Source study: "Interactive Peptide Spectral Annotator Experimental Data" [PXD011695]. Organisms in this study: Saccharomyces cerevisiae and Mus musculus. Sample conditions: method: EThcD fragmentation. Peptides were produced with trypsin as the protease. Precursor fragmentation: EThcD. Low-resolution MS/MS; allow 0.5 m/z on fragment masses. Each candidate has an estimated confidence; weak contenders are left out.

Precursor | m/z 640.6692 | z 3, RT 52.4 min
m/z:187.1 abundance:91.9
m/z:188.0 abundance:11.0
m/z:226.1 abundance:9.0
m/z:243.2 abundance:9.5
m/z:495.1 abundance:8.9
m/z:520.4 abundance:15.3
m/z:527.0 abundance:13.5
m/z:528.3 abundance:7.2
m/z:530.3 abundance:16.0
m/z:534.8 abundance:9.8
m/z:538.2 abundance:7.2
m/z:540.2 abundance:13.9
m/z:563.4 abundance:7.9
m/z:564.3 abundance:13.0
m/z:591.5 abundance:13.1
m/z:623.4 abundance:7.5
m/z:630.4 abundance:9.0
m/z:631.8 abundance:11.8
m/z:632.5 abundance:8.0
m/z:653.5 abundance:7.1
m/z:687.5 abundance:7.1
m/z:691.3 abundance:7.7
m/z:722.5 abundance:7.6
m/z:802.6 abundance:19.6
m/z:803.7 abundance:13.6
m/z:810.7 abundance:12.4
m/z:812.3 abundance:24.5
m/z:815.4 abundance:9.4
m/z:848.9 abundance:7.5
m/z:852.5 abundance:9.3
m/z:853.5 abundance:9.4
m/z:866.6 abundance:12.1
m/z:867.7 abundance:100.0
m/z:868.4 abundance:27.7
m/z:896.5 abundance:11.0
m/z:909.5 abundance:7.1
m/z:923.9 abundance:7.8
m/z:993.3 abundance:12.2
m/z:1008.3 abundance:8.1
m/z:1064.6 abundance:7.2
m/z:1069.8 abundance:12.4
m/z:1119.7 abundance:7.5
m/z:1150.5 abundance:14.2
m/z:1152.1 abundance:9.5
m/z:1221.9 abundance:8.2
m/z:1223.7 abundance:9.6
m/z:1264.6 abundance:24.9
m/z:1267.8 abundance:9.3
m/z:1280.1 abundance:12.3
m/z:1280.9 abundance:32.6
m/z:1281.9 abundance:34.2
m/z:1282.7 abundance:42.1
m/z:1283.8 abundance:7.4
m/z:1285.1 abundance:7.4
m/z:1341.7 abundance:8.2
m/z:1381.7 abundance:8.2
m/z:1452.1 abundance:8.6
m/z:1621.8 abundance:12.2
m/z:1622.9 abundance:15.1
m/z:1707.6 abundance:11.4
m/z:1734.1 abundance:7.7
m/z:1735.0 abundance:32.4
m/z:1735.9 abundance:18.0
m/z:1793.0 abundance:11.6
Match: SIPETQKGVIFYESHGK (0.35)
Observed mass: 1918.986 Da
Fragment annotation:
m/z 187.1: y2-NH3
m/z 528.3: b5
m/z 540.2: y5-NH3 or y9++
m/z 812.3: y14++
m/z 852.5: z15++
m/z 867.7: c15++
m/z 896.5: c16++
m/z 1264.6: y11
m/z 1622.9: y14